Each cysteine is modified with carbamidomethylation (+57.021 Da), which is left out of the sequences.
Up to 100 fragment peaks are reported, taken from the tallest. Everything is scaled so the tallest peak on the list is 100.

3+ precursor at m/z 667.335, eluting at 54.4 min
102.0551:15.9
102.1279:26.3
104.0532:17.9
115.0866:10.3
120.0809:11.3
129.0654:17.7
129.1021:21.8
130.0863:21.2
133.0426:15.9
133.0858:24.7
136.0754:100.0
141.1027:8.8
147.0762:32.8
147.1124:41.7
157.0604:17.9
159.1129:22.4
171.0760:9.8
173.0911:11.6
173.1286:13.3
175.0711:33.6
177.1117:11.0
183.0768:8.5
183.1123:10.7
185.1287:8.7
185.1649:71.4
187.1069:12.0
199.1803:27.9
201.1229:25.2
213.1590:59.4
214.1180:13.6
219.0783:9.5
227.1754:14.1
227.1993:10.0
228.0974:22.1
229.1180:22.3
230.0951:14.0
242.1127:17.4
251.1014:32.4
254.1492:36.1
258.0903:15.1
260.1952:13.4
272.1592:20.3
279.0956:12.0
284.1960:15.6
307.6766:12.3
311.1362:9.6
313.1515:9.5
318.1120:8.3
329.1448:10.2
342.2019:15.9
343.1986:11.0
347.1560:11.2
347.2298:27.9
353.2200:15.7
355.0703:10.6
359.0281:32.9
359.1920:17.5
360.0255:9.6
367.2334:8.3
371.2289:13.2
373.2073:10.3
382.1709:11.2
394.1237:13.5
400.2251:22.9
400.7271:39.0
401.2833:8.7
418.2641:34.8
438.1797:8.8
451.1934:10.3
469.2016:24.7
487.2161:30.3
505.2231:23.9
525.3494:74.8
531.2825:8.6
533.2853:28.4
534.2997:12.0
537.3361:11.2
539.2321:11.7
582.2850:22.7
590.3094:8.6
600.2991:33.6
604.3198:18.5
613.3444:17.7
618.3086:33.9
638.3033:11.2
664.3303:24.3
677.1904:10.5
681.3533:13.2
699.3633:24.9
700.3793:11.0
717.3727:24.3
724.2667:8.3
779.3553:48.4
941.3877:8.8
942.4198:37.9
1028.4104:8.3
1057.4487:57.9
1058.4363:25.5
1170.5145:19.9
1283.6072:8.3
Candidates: {"SSATSAIVLLDYDMDASIK": "99%"}
Mods: none
Share of listed intensity explained: 47%
Bonds covered: 15 of 18
Measured neutral mass: 1998.983 Da
Identified fragments: 104.0532 is imm(M); 129.1021 is y(1)-H2O; 130.0863 is y(1)-NH3; 136.0754 is imm(Y); 147.0762 is a(2); 147.1124 is y(1); 157.0604 is b(2)-H2O; 175.0711 is b(2); 201.1229 is y(4)-NH3 2+; 228.0974 is b(3)-H2O; 254.1492 is int SAI-H2O; 260.1952 is y(2); 272.1592 is int SAI; 284.1960 is int AIV; 318.1120 is int MDA; 329.1448 is b(4)-H2O; 342.2019 is int LLD; 347.1560 is b(4); 347.2298 is y(3); 371.2289 is int SAIV; 373.2073 is int TSAI; 394.1237 is int DYD; 418.2641 is y(4); 487.2161 is b(6)-H2O; 505.2231 is b(6); 533.2853 is y(5); 590.3094 is a(7); 600.2991 is b(7)-H2O; 618.3086 is b(7); 664.3303 is y(6); 699.3633 is b(8)-H2O; 717.3727 is b(8); 779.3553 is y(7); 942.4198 is y(8); 1057.4487 is y(9); 1170.5145 is y(10); 1283.6072 is y(11)

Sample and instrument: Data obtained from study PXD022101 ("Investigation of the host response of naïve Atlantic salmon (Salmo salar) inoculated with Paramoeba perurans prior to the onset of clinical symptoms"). Origin (species): Salmo salar. Experimental condition: material: blood serum. The sample was digested using trypsin. The instrument was Q Exactive, and the fragmentation method was HCD.